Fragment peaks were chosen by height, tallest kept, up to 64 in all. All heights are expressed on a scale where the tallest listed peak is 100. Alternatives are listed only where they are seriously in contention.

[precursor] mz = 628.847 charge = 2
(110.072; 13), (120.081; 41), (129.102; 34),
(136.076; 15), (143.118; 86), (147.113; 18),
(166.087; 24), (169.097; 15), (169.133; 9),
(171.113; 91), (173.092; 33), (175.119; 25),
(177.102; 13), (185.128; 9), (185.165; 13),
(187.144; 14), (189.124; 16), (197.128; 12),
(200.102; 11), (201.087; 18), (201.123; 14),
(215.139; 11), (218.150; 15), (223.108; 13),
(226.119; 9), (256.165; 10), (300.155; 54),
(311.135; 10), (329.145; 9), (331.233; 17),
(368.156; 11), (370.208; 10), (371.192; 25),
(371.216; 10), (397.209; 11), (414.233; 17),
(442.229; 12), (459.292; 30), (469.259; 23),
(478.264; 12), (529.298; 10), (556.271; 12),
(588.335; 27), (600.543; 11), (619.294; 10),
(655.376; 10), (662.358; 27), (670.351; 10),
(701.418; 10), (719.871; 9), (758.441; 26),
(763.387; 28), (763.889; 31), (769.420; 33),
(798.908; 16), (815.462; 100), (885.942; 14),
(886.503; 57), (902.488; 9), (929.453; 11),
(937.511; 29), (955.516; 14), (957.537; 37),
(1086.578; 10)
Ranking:
* GLEAAGGIEGALAK (very strong)
PTMs: none
Theoretical neutral mass: 1255.6772 Da
Explained intensity: 56%
Protein match: Uncharacterized protein (A0A0F7SK65)
Residues: 17-30
Organism: Phaffia rhodozyma
Order not fixed by the main ion series: G1-L2, G10-A11
Fragment annotation: 147.11 = y1, 218.15 = y2, 331.23 = y3, 459.29 = y5, 588.34 = y6, 701.42 = y7, 758.44 = y8, 815.46 = y9, 886.50 = y10, 957.54 = y11, 1086.58 = y12, 171.11 = b2, 300.16 = b3, 371.19 = b4, 442.23 = b5, 556.27 = b7, 129.10 = y1-18, 201.12 = y2-17, 143.12 = a2, 414.23 = a5, 173.09 = internal-EA-28, 185.13 = internal-AL, 200.10 = internal-AAG, 201.09 = internal-EA, 256.17 = internal-ALA, 329.15 = internal-EAAG

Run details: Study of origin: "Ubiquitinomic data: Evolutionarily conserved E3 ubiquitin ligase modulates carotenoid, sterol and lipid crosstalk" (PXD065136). The sample under study is from Phaffia rhodozyma. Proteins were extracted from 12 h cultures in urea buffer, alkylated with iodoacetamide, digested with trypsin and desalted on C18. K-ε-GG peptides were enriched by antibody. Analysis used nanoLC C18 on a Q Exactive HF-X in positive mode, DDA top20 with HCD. Digestion enzyme: trypsin. Precursors were fragmented using HCD; instrument: Q Exactive HF-X.